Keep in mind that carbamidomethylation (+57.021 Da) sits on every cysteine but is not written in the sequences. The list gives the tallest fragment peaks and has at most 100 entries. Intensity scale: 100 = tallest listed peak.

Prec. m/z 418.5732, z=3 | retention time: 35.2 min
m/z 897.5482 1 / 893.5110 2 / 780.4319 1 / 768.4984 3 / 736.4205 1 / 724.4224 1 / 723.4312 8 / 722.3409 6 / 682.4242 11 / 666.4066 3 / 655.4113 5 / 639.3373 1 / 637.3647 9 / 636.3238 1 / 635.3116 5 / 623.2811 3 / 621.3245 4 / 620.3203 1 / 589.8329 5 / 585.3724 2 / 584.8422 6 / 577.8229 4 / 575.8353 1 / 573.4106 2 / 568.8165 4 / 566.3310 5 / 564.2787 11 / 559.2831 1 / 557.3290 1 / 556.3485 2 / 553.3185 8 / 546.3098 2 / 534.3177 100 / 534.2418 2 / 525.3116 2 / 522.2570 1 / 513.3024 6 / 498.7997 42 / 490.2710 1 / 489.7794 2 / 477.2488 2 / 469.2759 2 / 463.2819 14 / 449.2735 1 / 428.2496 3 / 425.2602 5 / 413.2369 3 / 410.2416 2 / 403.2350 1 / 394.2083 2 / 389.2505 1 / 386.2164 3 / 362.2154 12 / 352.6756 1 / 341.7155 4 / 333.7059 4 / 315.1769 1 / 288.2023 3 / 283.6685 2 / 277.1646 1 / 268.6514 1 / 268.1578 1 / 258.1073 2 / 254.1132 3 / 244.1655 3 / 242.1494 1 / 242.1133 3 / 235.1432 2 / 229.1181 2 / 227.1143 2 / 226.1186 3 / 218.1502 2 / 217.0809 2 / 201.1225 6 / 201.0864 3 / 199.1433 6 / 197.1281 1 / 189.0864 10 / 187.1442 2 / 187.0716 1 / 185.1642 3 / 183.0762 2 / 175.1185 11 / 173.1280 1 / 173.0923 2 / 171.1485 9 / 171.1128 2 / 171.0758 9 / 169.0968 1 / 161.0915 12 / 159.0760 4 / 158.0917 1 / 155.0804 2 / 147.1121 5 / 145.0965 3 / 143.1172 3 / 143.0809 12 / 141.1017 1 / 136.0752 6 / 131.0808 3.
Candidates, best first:
1. VEGAEIVKPSPK (90%)
Elemental formula: C56H96N14O18
Theoretical neutral mass: 1252.7027 Da
Mass error: -3.9 ppm
Bond coverage: 9 of 11
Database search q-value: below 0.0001
Species: Cricetulus griseus
Annotation:
147.1121,y(1)
201.1225,a(2)
229.1181,b(2)
244.1655,y(2)
410.2416,y(4)-H2O
428.2496,y(4)
449.2735,y(8)^2
513.3024,y(10)^2
556.3485,y(5)
568.8165,y(11)-H2O^2
577.8229,y(11)^2
655.4113,y(6)
768.4984,y(7)
897.5482,y(8)

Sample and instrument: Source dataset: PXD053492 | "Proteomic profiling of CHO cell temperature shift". Taxon: Cricetulus griseus. The sample: strain: CHO-K1 (monoclonal antibody producing); material: cells; medium: SFM-II; treatment: temperature shift to 31 °C. The enzyme used for digestion was trypsin. Fragmentation by HCD; spectra measured on Orbitrap Eclipse.